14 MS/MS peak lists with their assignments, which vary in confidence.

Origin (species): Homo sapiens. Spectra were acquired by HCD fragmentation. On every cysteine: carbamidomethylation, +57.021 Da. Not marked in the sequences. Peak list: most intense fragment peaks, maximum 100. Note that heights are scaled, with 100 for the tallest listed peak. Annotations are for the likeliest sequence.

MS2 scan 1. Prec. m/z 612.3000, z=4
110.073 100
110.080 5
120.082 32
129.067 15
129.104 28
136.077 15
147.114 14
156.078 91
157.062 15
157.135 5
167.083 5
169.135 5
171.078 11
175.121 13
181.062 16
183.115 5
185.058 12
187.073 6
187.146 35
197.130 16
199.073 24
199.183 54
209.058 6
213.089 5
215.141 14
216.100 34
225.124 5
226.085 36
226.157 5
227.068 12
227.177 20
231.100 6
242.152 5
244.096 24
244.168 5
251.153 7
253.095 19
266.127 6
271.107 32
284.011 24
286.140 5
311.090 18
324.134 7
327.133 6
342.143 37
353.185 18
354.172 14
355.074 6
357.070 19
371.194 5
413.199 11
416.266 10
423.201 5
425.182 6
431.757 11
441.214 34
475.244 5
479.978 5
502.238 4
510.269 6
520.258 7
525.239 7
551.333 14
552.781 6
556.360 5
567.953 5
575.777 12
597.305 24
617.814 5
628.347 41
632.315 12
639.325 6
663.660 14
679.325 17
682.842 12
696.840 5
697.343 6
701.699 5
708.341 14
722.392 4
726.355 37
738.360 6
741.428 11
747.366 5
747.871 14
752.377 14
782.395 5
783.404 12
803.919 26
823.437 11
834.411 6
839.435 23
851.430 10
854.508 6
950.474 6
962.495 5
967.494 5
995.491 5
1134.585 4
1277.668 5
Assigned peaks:
H immonium 110.073
y1 156.078
y3 342.143
y7 726.355
b2-18 226.085
internal TL-28 187.146
a2 216.100
y4 441.214
y2 271.107
F immonium 120.082
b2 244.096
y6 597.305
y8 839.435
y2-18 253.095
internal QIE-18 353.185
internal TL-18 197.130
internal TL 215.141
y18^3 663.660
y7-18 708.341
b2-17 227.068
internal FHQ 413.199
y15^2 851.430
internal HL 251.153
y3-18 324.134
y10^2 552.781
internal HQ 266.127
internal DATH 425.182
internal ET 231.100
b3-18 327.133
y9-17 950.474
internal DA 187.073
internal ET-18 213.089
y9 967.494
internal QI 242.152
y4-18 423.201
y15^3 567.953
y9-18^2 475.244
internal QIE 371.194
b9 995.491
Likeliest peptide: NETLDATHLAEFHQIEGVVADH
Estimated probability: 0.99
Competing matches: none
Elemental formula: C106H160N30O37; Protein match: Phenylalanine--tRNA ligase alpha subunit (FARSA, Q9Y285); Order taken from the database: N1-E2, T3-L4, D5-T7, H8-L9, A10-F12, G17-V18

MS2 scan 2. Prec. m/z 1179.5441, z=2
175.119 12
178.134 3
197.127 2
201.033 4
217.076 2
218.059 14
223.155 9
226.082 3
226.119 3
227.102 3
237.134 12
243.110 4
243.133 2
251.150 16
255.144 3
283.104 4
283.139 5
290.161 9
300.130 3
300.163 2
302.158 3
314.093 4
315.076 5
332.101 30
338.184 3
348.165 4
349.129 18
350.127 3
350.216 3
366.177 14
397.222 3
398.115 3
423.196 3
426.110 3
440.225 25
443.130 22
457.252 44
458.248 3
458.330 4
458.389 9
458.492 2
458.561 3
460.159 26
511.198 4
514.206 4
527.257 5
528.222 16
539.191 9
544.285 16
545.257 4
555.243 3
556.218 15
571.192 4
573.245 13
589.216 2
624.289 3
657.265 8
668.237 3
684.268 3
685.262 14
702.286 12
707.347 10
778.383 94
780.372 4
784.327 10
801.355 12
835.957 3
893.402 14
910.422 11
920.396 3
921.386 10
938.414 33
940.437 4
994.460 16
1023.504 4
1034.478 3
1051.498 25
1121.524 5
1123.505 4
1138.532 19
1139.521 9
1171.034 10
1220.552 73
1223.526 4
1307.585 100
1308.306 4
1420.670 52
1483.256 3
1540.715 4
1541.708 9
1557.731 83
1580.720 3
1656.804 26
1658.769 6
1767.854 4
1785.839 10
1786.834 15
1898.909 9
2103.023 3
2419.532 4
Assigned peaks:
y13 1307.585
y15 1557.731
y12 1220.552
y14 1420.670
b8 938.414
b3 332.101
y16 1656.804
b4 460.159
b9 1051.498
b4-17 443.130
b10 1138.532
internal HL 251.150
b5-17 556.218
y17 iso1 1786.834
y17^2 893.402
internal Q(deam)VH 366.177
b6-17 685.262
b2 218.059
b5 573.245
internal VH 237.134
b7 801.355
b6 702.286
a8 910.422
y17 1785.839
b8-17 921.386
precursor-17^2 1171.034
b7-17 784.327
internal HL-28 223.155
y18 1898.909
internal PGQ 283.139
b3-17 315.076
b10-17 1121.524
y11 1123.505
a9 1023.504
y15-17 1540.715
y17-18 1767.854
internal NQ 243.110
b3-18 314.093
internal VHL 350.216
internal HLS 338.184
b8-18 920.396
b9-17 1034.478
internal GNQ 300.130
b6-18 684.268
b5-18 555.243
internal LQ(deam) 243.133
Likeliest peptide: CGNQLQ(deam)VHLSPDADAYSPGQTV
Estimated probability: 0.90
Competing matches: none
Elemental formula: C99H152N28O37S; Protein match: Complement C5 (C5, P01031); Order taken from the database: C1-G2, D12-V22

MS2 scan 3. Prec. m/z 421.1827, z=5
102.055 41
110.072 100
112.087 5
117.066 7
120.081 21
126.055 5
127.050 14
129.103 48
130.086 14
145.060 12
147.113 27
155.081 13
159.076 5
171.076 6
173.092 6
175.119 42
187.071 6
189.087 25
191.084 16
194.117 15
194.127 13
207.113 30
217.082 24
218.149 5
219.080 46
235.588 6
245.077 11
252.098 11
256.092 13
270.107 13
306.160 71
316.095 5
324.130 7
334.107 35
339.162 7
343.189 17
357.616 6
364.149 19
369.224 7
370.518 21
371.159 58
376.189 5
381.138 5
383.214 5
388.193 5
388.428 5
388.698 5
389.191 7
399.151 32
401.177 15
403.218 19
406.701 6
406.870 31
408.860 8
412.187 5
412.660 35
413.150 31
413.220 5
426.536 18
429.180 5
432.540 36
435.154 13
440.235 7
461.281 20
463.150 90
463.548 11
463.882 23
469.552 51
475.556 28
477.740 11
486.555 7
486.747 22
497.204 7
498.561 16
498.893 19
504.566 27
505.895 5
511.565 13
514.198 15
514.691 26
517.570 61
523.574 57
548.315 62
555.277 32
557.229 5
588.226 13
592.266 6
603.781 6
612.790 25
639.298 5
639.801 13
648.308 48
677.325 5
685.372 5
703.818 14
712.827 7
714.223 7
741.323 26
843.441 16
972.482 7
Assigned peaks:
H immonium 110.072
b4 463.150
y5 548.315
y15^3 523.574
y12^2 648.308
b2 219.080
E immonium 102.055
y12^3 432.540
b3 334.107
y10^2 555.277
b4-64 399.151
y13^3 475.556
y14^3 504.566
y11^2 612.790
y9^2 486.747
y10^3 370.518
y4 461.281
y6^2 343.189
a2 191.084
y8 843.441
y13-18^2 703.818
b2-64 155.081
a4 435.154
b3-64 270.107
y12-17^2 639.801
y9-18^2 477.740
y11^3 408.860
y13^2 712.827
internal ADH 324.130
y9 972.482
y11-18^2 603.781
b3-18 316.095
y6 685.372
y12-18^2 639.298
y8-18^2 413.220
R-17 immonium 112.087
Likeliest peptide: M(ox)ADEAGSEADHEGTHSTKRG
Estimated probability: 0.99
Competing matches: none
Elemental formula: C81H128N28O36S; Protein match: Fibrinogen alpha chain (FGA, P02671); Order taken from the database: M1-A2, G13-T14, T17-G20

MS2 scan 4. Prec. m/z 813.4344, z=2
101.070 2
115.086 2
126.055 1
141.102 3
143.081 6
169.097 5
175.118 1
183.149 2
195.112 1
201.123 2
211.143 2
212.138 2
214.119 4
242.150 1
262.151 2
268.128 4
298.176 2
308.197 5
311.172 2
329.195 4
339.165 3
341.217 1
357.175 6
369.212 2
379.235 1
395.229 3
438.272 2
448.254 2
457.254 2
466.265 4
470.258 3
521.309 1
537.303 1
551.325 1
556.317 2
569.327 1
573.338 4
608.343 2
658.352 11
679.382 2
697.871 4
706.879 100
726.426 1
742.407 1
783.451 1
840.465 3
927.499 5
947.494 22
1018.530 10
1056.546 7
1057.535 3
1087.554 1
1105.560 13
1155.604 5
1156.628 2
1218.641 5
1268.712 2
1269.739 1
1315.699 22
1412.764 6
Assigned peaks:
y13^2 706.879
y8 947.494
y12 1315.699
y10 1105.560
y12^2 658.352
y9 1018.530
b2 143.081
y13 1412.764
y11 1218.641
internal AP 169.097
internal PPL 308.197
y5 573.338
b3 214.119
internal PPLSA 466.265
y13-18^2 697.871
internal AP-28 141.102
internal PPLS 395.229
b7 608.343
b8 679.382
y5-17 556.317
internal PLS 298.176
y2 262.151
b4 311.172
internal PLSA 369.212
internal LS 201.123
internal PL 211.143
internal PL-28 183.149
a2 115.086
internal APPL 379.235
y1 175.118
b6 521.309
internal PP 195.112
y14^2 742.407
y10-18 1087.554
Likeliest peptide: AAAPPLSAPNYPTISR
Estimated probability: 0.99
Competing matches: none
Elemental formula: C73H116N20O22; Protein match: Fibulin-5 (FBLN5, Q9UBX5); Order taken from the database: P9-Y11, P12-I14

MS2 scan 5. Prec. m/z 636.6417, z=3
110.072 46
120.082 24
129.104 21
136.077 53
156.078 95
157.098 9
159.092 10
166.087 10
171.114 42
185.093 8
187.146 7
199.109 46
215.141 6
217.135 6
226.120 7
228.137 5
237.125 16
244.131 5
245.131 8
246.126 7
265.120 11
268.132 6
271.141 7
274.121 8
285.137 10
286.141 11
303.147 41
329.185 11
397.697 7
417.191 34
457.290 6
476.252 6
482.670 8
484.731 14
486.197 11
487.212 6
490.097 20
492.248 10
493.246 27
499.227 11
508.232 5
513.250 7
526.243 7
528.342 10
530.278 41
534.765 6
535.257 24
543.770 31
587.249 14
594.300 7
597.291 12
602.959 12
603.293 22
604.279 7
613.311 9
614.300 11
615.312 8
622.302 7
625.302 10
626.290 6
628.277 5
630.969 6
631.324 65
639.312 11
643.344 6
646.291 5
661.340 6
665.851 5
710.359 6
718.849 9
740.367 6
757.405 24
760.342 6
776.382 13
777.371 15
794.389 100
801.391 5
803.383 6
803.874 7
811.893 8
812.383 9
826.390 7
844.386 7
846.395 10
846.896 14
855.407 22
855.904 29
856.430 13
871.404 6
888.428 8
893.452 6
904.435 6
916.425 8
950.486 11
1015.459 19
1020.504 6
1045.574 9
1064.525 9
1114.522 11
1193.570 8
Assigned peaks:
y6 794.389
y1 156.078
y5 631.324
Y immonium 136.077
b2 199.109
H immonium 110.072
a2 171.114
y4 530.278
y2 303.147
y3 417.191
y14^2 iso1 855.904
F immonium 120.082
y14^2 855.407
y15^3 iso1 603.293
internal GV-28 129.104
b9 1015.459
internal YT-28 237.125
y6-17 777.371
y14-17^2 846.896
b5 587.249
y6-18 776.382
y15^3 602.959
y10^2 597.291
internal TLN 329.185
b10 1114.522
y8 950.486
b3 286.141
b9-18^2 499.227
y5-17 614.300
internal YT 265.120
W immonium 159.092
y14-18^2 846.395
internal YTLN 492.248
y2-18 285.137
y9 1064.525
internal GV 157.098
y5-18 613.311
y12^2 718.849
y13^2 811.893
internal SW 274.121
y10 1193.570
internal PS 185.093
y6^2 397.697
internal NGV 271.141
b7 844.386
y4-17 513.250
b7-18 826.390
internal TL-28 187.146
internal SW-28 246.126
precursor-17^3 630.969
internal TL 215.141
y7 893.452
b14^2 803.383
internal TLNF 476.252
y11^2 661.340
b3-18 268.132
b9^2 508.232
internal LN 228.137
internal DK 244.131
Likeliest peptide: TPSWDKENGVYTLNFH
Estimated probability: 0.99
Competing matches: none
Elemental formula: C87H122N22O27; Protein match: Tubby-related protein 2 (TULP2, O00295); Order taken from the database: none

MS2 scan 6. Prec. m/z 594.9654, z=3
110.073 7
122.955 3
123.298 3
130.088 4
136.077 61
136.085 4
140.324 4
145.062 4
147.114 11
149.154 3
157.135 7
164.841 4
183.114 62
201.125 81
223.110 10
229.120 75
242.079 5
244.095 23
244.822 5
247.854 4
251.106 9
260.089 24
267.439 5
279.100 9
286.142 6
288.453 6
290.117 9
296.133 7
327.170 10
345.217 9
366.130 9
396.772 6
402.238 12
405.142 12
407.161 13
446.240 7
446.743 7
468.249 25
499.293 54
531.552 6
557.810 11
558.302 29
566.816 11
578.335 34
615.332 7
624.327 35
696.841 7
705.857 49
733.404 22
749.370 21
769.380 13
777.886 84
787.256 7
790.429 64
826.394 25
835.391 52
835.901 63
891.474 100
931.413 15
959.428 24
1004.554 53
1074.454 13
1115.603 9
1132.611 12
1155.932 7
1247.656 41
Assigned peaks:
y9 891.474
y15^2 777.886
a2 201.125
b2 229.120
y8 790.429
Y immonium 136.077
y5 499.293
y10 1004.554
y16^2 835.391
y13^2 705.857
y12 1247.656
y12^2 624.327
y6-18 578.335
y11-17^2 558.302
y16-18^2 826.394
internal DGS 260.089
internal DQ 244.095
y7 733.404
y14^2 749.370
internal YDQ 407.161
y15-17^2 769.380
y4 402.238
y11 1132.611
y1 147.114
y11^2 566.816
y11-18^2 557.810
internal SY-28 223.110
y11-17 1115.603
internal SY 251.106
internal YD 279.100
y3 345.217
internal SYD 366.130
H immonium 110.073
y13-18^2 696.841
y9^2 iso1 446.743
y12-18^2 615.332
y9^2 446.240
b3 286.142
internal DGS-18 242.079
y1-17 130.088
internal GS 145.062
Likeliest peptide: LDGSYDQLTGHPPGPTK
Estimated probability: 0.99
Competing matches: none
Elemental formula: C78H119N21O27; Protein match: A-type potassium channel modulatory protein KCNIP2 (KCNIP2, Q9NS61); Order taken from the database: H11-P12, P15-T16

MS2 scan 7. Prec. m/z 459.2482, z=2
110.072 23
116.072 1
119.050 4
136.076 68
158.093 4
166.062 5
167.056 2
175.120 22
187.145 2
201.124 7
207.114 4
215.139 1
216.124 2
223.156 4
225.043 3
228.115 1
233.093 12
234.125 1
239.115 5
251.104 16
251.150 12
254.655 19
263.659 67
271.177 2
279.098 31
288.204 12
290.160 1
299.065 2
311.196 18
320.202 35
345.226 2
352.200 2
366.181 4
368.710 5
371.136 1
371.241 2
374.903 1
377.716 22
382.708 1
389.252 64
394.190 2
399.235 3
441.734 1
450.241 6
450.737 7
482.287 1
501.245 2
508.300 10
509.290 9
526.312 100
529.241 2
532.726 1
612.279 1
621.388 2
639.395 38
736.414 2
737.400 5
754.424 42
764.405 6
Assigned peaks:
y4 526.312
Y immonium 136.076
y4^2 263.659
y3 389.252
y6 754.424
y5 639.395
y5^2 320.202
b2 279.098
H immonium 110.072
y1 175.120
y6^2 377.716
y4-18^2 254.655
y5-18^2 311.196
a2 251.104
internal IH 251.150
y2 288.204
y4-18 508.300
y4-17 509.290
precursor-17^2 450.737
precursor-18^2 450.241
y6-18^2 368.710
y6-17 737.400
internal HT 239.115
y1-17 158.093
internal DIH 366.181
internal IH-28 223.156
internal TL-28 187.145
y6-18 736.414
a4 501.245
y5-18 621.388
y2-17 271.177
internal IHT 352.200
y3-18 371.241
b4 529.241
internal TL 215.139
b5-18 612.279
Likeliest peptide: YDIHTLR
Estimated probability: 0.99
Competing matches: none
Elemental formula: C41H64N12O12; Protein match: Melanoregulin (MREG, Q8N565); Order taken from the database: none

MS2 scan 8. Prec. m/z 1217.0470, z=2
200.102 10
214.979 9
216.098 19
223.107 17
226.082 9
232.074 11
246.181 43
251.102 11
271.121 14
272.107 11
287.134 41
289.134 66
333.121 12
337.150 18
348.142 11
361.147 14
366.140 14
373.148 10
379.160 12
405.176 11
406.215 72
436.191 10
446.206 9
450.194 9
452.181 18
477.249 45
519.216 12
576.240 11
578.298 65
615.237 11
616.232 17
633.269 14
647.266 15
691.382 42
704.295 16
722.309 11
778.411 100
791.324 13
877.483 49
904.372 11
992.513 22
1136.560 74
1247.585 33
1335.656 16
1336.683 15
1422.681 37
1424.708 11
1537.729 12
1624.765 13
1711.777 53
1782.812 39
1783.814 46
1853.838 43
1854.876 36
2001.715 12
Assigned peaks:
y7 778.411
y11 1136.560
y3 406.215
internal CK 289.134
y5 578.298
y17 1711.777
y8 877.483
y18 iso1 1783.814
y4 477.249
y2 246.181
y19 1853.838
y6 691.382
internal SQA 287.134
y18 1782.812
y14 1422.681
y12-17 1247.585
y9 992.513
internal SQ 216.098
b5 452.181
internal SY-28 223.107
y13 1335.656
b8-18 704.295
b7-18 633.269
internal YSQ-18 361.147
b9-18 791.324
y16 1624.765
y15 1537.729
internal YSQ 379.160
internal TAC 333.121
b8 722.309
internal AC 232.074
internal SY 251.102
internal QA 200.102
internal LTAC 446.206
Likeliest peptide: GGSYSQAASSDSAQGSDVSLTACKV
Estimated probability: 0.99
Competing matches: none
Elemental formula: C97H157N29O42S; Order taken from the database: G1-S5, A13-Q14, G15-S16, K24-V25

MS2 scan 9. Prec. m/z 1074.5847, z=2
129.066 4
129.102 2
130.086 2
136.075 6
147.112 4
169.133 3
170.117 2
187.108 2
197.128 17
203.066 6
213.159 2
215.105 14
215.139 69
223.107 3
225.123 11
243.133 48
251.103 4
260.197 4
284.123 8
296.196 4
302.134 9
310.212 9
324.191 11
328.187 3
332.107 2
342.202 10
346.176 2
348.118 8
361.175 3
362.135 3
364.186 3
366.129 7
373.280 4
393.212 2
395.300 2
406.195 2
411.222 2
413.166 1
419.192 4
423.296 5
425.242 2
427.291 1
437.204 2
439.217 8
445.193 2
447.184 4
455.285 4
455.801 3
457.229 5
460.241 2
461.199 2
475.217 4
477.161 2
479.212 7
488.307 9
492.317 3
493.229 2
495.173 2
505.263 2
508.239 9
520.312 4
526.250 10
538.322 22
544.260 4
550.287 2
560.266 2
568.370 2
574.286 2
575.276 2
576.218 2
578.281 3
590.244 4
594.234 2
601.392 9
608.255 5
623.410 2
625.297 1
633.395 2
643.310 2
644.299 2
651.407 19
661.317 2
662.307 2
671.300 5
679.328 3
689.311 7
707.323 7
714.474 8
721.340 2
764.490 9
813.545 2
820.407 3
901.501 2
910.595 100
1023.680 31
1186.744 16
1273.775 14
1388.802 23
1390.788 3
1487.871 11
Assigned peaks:
y8 910.595
y9 1023.680
y12 1388.802
internal PVILD 538.322
internal PVILDI 651.407
y10 1186.744
y11 1273.775
internal EIV-18 324.191
y13 1487.871
internal EIV 342.202
internal LPV 310.212
y4 488.307
internal VDS 302.134
y5 601.392
y6 714.474
internal VDS-18 284.123
internal DSY-18 348.118
internal DSYL 479.212
internal DSY 366.129
Y immonium 136.075
internal LPVI 423.296
internal EIVD 457.229
y2 260.197
y1 147.112
internal ILDI 455.285
y3 373.280
internal IVD 328.187
internal SYL 364.186
y7 813.545
internal SYL-18 346.176
y1-17 130.086
y1-18 129.102
Likeliest peptide: (carb)-SCKEIVDSYLPVILDIIK
Estimated probability: 0.80
Competing matches: SCK(carb)EIVDSYLPVILDIIK (0.15)
Protein match: Prosaposin (PSAP, P07602)

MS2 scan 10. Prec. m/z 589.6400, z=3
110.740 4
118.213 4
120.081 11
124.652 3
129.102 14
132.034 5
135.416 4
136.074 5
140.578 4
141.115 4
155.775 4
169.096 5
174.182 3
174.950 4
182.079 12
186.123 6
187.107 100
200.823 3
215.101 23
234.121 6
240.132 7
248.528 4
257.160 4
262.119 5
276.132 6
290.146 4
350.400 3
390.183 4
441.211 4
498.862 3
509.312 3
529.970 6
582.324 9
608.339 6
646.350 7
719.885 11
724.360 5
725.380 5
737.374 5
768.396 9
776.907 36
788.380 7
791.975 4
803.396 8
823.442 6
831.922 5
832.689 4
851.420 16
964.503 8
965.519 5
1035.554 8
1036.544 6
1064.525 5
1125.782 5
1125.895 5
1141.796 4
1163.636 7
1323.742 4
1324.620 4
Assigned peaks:
a2 187.107
y13^2 776.907
b2 215.101
y7 851.420
y1 182.079
y12^2 719.885
F immonium 120.081
y10^2 582.324
y13-17^2 768.396
y9 1035.554
b7 803.396
y8 964.503
y11^2 646.350
y10 1163.636
internal NF-28 234.121
internal FQ 276.132
y5 608.339
Y immonium 136.074
y6 737.374
internal NF 262.119
internal QK 257.160
Likeliest peptide: N(deam)VNFQKAINEKLGQY
Estimated probability: 0.99
Competing matches: none
Elemental formula: C79H123N21O25; Order taken from the database: N1-V2, K11-Q14

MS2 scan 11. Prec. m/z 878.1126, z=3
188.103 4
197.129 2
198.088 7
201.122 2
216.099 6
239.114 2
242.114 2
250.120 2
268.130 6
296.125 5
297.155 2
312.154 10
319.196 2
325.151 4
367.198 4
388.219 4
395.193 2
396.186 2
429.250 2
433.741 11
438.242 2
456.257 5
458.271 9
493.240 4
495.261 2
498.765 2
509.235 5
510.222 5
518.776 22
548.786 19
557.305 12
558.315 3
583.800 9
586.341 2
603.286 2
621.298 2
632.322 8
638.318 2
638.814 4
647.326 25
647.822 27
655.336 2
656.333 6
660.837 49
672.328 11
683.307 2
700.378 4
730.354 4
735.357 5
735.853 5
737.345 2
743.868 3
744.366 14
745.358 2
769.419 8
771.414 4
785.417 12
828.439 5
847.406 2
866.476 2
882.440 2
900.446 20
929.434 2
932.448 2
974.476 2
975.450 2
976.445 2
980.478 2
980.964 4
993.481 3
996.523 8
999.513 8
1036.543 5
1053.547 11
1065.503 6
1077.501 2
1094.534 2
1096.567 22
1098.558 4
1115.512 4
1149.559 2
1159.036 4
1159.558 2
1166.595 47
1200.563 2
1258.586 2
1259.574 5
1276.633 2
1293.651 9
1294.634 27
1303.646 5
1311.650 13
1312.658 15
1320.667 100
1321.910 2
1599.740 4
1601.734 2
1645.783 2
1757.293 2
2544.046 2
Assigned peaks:
y12-17 1294.634
y12-17^2 647.822
y12-18^2 647.326
b9^2 518.776
y10 1096.567
y8 900.446
y10^2 548.786
y12 iso1 1312.658
y12 1311.650
y7 785.417
y5 557.305
y6 672.328
internal PVD 312.154
y12-18 1293.651
y9 999.513
y12^2 656.333
y4 456.257
b9 1036.543
y8-18 882.440
y3 319.196
internal FPIA 429.250
y2-17 201.122
y4-18 438.242
Likeliest peptide: (ac)-HKDFPIAKGERQSPVDIDTHTAK
Estimated probability: 0.90
Competing matches: none
Elemental formula: C115H182N34O37; Protein match: Carbonic anhydrase 2 (CA2, P00918); Order taken from the database: H1-G9, E10-R11, Q12-S13, T21-K23

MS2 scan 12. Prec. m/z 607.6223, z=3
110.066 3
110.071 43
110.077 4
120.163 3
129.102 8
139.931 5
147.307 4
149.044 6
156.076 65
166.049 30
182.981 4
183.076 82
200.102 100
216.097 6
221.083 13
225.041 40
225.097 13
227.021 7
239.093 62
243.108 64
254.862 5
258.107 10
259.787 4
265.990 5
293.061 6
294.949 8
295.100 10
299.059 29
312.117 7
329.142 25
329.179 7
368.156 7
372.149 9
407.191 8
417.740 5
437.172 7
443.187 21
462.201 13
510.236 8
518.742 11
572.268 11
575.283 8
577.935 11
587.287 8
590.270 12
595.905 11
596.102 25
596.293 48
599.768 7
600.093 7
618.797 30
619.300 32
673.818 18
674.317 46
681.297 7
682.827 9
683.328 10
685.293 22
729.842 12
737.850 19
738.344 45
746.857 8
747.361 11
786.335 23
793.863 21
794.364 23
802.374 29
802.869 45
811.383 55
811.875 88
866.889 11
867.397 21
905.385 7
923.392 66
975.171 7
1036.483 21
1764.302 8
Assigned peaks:
b2 200.102
b2-17 183.076
y8 923.392
y1 156.076
y2 243.108
y14^2 811.383
y12-17^2 674.317
y13-17^2 738.344
y14-17^2 802.869
H immonium 110.071
y11^2 iso1 619.300
y11^2 618.797
y14-18^2 802.374
b3 329.142
y7 786.335
y6 685.293
y15-17^2 iso1 867.397
y9 1036.483
y4 443.187
y13-18^2 737.850
y12-18^2 673.818
y2-18 225.097
y8^2 462.201
y15-17^2 866.889
y9^2 518.742
y13^2 iso1 747.361
y12^2 iso1 683.328
internal QE 258.107
y12^2 682.827
y3 372.149
y10^2 575.283
y13^2 746.857
y8-18 905.385
b3-17 312.117
internal QSL 329.179
internal QS 216.097
Likeliest peptide: AQEQQSLIHTNQAESH
Estimated probability: 0.99
Competing matches: none
Elemental formula: C74H117N25O29; Protein match: Multimerin-1 (MMRN1, Q13201); Order taken from the database: A1-Q2, N11-Q12

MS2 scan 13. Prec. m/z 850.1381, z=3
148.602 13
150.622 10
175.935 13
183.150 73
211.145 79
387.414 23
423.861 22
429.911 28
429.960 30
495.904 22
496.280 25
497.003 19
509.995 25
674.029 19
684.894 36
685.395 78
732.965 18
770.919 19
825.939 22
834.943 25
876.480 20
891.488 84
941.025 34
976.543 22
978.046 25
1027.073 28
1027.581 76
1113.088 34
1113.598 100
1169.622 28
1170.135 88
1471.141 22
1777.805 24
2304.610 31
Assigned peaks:
y16^2 891.488
b2 211.145
a2 183.150
y12^2 684.894
y21^2 1113.088
y17^2 941.025
y22^2 1169.622
y19^2 1027.073
y15^2 834.943
b5 496.280
y18^2 976.543
y15-18^2 825.939
y14^2 770.919
Likeliest peptide: PLLGDTAVIQGDTALITRPWSPAR
Estimated probability: 0.90
Competing matches: none
Elemental formula: C114H186N32O34; Protein match: Putative hydrolase DDAH2 (DDAH2, O95865); Order taken from the database: P1-L2, G4-D5, G11-D12, T13-R24

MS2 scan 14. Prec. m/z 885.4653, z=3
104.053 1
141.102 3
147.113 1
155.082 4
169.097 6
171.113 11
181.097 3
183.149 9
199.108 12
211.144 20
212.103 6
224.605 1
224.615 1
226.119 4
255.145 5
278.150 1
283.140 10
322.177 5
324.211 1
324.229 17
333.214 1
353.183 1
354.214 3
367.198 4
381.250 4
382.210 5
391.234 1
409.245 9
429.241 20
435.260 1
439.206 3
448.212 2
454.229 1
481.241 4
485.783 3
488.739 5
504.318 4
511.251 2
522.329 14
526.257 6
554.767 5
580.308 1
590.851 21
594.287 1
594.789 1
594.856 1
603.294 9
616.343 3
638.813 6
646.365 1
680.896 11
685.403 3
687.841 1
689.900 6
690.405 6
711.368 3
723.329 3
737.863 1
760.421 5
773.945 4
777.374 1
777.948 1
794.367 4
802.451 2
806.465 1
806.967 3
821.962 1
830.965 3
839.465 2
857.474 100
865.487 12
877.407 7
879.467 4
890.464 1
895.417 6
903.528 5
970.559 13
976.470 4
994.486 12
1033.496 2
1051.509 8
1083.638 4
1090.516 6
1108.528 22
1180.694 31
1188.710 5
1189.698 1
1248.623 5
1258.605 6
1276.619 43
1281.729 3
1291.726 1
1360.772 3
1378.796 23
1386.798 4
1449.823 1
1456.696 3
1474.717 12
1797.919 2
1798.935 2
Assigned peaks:
y9 857.474
b15 1276.619
y12 1180.694
y14 1378.796
b13 1108.528
y12^2 590.851
internal PL 211.144
y9^2 429.241
internal PLL 324.229
internal PTPLL 522.329
y10 970.559
b17 1474.717
internal PT 199.108
b11 994.486
internal PT-28 171.113
y14-18^2 680.896
internal GGPA 283.140
internal PTPL 409.245
internal PL-28 183.149
b12 1051.509
b10-18 877.407
b15-18 1258.605
internal PA 169.097
y14^2 iso1 690.405
y14^2 689.900
internal GGP 212.103
b10 895.417
b13-18 1090.516
y8 760.421
a15 1248.623
y11 1083.638
internal GPA 226.119
precursor-18^3 879.467
internal PAPT 367.198
y16^2 773.945
b11-18 976.470
internal GP 155.082
b9 794.367
internal PA-28 141.102
y14-18 1360.772
b8 723.329
y18^2 830.965
y10^2 485.783
b17-18 1456.696
internal PT-18 181.097
b6 511.251
b12-18 1033.496
y17^2 802.451
y9-18 839.465
b4 353.183
y3 333.214
b5 454.229
y1 147.113
y18-18^2 821.962
y15 1449.823
Likeliest peptide: PPSATGPDATVGGPAPTPLLPPSATASVK
Estimated probability: 0.90
Competing matches: none
Elemental formula: C118H192N30O39; Protein match: KH domain-containing, RNA-binding, signal transduction-associated protein 1 (KHDRBS1, Q07666); Order taken from the database: P1-A4, P7-D8, P16-T17, P22-A26, S27-V28